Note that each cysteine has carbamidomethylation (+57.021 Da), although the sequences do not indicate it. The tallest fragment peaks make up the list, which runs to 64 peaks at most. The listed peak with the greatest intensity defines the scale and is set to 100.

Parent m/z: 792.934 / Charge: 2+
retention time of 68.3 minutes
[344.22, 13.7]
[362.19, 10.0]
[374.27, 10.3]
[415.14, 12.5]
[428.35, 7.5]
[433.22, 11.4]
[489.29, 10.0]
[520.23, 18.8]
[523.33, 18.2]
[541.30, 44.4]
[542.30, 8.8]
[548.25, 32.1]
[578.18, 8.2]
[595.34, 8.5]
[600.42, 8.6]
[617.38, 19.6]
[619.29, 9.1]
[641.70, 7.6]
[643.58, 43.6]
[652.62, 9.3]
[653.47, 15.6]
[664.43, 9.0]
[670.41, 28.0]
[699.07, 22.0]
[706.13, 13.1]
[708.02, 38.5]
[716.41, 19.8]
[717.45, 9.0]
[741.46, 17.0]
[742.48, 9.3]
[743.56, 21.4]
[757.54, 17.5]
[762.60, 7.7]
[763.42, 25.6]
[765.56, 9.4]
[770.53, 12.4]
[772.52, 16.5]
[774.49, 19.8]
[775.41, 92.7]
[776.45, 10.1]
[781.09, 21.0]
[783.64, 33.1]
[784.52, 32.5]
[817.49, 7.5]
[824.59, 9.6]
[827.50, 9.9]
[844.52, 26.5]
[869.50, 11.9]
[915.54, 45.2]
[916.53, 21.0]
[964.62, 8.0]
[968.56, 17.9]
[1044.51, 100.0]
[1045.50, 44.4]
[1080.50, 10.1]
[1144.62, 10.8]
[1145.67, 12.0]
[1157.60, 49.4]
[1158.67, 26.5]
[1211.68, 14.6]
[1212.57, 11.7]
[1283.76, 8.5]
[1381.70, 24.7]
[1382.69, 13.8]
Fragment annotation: 374.27 = y(4), 428.35 = b(4), 489.29 = y(5), 523.33 = b(5)-H2O, 541.30 = b(5), 542.30 = b(5) iso1, 617.38 = y(6), 641.70 = b(12)^2, 643.58 = y(12)^2, 670.41 = b(6), 708.02 = y(13)^2, 716.41 = y(7), 717.45 = y(7) iso1, 741.46 = b(7), 742.48 = b(7) iso1, 757.54 = y(14)^2, 783.64 = precursor-H2O^2, 844.52 = y(8), 869.50 = b(8), 915.54 = y(9), 916.53 = y(9) iso1, 968.56 = b(9), 1044.51 = y(10), 1045.50 = y(10) iso1, 1157.60 = y(11), 1158.67 = y(11) iso1, 1211.68 = b(11), 1212.57 = b(11) iso1, 1381.70 = b(13), 1382.69 = b(13) iso1
Peptide candidates: {"AVEKIEAQVQDAVGK": 0.99}
Calculated monoisotopic mass: 1583.8519 Da
Explained intensity: 58%
Backbone bonds with an ion: 13 of 14

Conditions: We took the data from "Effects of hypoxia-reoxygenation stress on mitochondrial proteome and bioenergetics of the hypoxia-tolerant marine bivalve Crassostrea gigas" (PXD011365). The sample under study is from Magallana gigas. Sample details: material: gill mitochondria; extract: phosphoprotein-enriched mitochondrial proteins. The sample was digested using trypsin. The fragments were produced by CID. Low-resolution MS/MS; allow 0.5 m/z on fragment masses.